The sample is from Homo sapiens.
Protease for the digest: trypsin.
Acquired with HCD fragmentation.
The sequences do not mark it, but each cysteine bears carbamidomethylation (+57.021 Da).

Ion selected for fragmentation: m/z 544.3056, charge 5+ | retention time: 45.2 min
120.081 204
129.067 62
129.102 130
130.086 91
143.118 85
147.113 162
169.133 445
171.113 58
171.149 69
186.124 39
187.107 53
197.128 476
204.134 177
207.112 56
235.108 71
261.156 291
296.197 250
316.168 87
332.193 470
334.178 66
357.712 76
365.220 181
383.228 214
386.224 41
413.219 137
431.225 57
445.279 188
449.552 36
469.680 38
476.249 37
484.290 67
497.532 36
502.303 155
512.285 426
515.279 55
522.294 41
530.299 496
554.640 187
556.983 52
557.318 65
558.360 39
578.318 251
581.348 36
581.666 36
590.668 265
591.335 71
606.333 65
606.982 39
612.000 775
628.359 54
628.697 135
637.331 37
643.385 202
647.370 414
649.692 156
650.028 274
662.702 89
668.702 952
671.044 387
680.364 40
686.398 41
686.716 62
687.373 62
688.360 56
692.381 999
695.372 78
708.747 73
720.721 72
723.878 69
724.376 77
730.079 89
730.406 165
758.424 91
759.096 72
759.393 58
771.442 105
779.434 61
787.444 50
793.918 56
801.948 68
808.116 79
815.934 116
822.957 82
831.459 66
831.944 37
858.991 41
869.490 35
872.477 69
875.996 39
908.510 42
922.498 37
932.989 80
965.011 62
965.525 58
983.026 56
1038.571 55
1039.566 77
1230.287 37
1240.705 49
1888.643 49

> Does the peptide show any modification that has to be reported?
Yes, this peptide has oxidation on M17.

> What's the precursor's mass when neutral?
2716.492 Da [(m/z − 1.00728) × 5].

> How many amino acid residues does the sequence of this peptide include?
A total of 28 residues.

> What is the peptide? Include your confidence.
PVVSFIAGLTAPPGRRM(+15.99)GHAGAIIAGGK
Confidence: confident, 99%

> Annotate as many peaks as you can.
Imm-F	120.081
int. AG	129.067
y1-18	129.102
y1-17	130.086
int. GL-28	143.118
y1	147.113
a2	169.133
int. GL	171.113
y2-18	186.124
y2-17	187.107
b2	197.128
y2	204.134
int. SF-28	207.112
int. SF	235.108
y3	261.156
b3	296.197
int. VSF-18	316.168
y4	332.193
int. VSF	334.178
b4-18	365.220
b4	383.228
y5	445.279
a5	502.303
b5-18	512.285
y16(3+)	522.294
b5	530.299
y17(3+)	554.640
y6	558.360
y18(3+)	578.318
y19(3+)	612.000
b6	643.385
y20(3+)	649.692
y20(3+) iso1	650.028
y21(3+)	668.702
y22(3+)	692.381
b22(3+)	720.721
y23(3+)	730.079
b23(3+)	758.424
b8	771.442
y25(3+)	808.116
y17(2+)	831.459
y20-17(2+)	965.525

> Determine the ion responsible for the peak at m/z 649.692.
m/z 649.692 is identified as y20(3+), representing the last 20 residues (LTAPPGRRMGHAGAIIAGGK), charge 3+.

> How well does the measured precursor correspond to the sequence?
The m/z should be 544.3065 in theory, so the error is -1.6 ppm.

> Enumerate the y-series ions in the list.
y1, y2, y3, y4, y5, y6, y16, y17, y18, y19, y20, y21, y22, y23 and y25.